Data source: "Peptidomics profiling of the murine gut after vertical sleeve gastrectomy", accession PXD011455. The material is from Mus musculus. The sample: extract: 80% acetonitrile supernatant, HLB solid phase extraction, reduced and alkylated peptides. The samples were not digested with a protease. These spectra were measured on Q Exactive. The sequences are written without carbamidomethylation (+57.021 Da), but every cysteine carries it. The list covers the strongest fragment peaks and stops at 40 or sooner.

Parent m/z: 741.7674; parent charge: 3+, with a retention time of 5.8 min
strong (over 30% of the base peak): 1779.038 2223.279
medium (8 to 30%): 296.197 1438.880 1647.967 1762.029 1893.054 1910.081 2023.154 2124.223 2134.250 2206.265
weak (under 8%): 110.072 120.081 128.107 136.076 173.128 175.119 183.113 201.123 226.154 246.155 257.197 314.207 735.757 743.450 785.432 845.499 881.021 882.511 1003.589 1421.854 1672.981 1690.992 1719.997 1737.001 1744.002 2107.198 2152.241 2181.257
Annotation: a2 = 173.128, b2-H2O = 183.113, b2 = 201.123, int. PK = 226.154, y2 = 246.155, b3-H2O = 296.197, b3 = 314.207, precursor-H2O³⁺ = 735.757, b7 = 785.432, y15-H2O²⁺ = 881.021, y17-NH3²⁺ = 1003.589, y12-NH3 = 1421.854, y12 = 1438.880, y15-NH3 = 1762.029, y15 = 1779.038, y16-NH3 = 1893.054, y16 = 1910.081, y17 = 2023.154, y18-NH3 = 2107.198, y18 = 2124.223, b18 = 2134.250, precursor = 2223.279
Peptide call: VTIMPKDIQLARRIRGERA [0.90]
Mods: none | Elemental formula: C95H171N33O26S | Calculated mass: 2222.2794 Da | Precursor mass error: +0.4 ppm | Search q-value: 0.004